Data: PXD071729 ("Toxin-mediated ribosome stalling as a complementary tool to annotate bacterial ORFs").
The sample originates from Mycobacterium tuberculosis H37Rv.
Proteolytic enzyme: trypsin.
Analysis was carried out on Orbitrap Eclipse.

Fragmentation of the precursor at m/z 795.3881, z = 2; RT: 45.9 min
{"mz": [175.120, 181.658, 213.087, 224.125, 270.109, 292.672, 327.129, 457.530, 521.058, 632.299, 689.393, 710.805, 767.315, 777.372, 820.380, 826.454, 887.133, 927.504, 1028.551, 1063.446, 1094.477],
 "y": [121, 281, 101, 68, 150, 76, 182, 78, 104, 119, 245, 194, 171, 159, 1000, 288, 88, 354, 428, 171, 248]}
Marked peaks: 1028.551: y10, 927.504: y9, 826.454: y8, 689.393: y7, 175.120: y1
Interpretation: SGSSGWTTHATATVAR
Reliability: 0.90
Chemical formula: C66H104N22O24 | Precursor mass error: +1.4 ppm | Explained intensity: 31% | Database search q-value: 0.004 | Taxon: Mycobacterium tuberculosis | Measured neutral mass: 1588.762 Da